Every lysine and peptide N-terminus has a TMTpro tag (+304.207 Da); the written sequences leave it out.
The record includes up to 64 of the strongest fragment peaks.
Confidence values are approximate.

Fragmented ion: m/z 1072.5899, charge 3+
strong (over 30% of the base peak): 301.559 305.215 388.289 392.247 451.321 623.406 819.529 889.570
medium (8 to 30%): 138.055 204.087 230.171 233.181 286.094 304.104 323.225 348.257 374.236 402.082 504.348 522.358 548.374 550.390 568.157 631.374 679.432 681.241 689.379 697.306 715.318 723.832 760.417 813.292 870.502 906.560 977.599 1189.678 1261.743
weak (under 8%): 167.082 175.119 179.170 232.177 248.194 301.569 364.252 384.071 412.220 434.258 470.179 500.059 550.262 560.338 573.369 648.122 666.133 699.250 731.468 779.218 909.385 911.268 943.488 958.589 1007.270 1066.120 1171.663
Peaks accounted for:
305.215 cleaved tag
364.252 a1
392.247 b1
451.321 y1
550.390 y2
560.338 b3
631.374 b7-H3PO4(2+)
679.432 y3
689.379 b4
731.468 y8-H3PO4(2+)
760.417 b5
889.570 y5
958.589 y6-H3PO4
1261.743 b7-H3PO4
Top hit: SPAEAKS[Phospho]PAEAKS[Phospho]PIEVK
Match confidence: very strong
Modified residues: phosphorylation on S7 and phosphorylation on S13
Monoisotopic mass: 3214.7398 Da
Precursor mass error: +2.5 ppm
Backbone bonds with an ion: 8 of 17
Source protein: Neurofilament heavy polypeptide (Nefh, P19246)
Location: 751-768
Species: Mus musculus
Precursor neutral mass: 3214.748 Da
Order taken from the database: P2-A3, K6-S13, P14-I15

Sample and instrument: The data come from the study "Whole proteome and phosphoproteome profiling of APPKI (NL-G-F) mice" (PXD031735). Source organism: Mus musculus. The proteins were cleaved with trypsin. These are HCD spectra acquired on Q Exactive HF.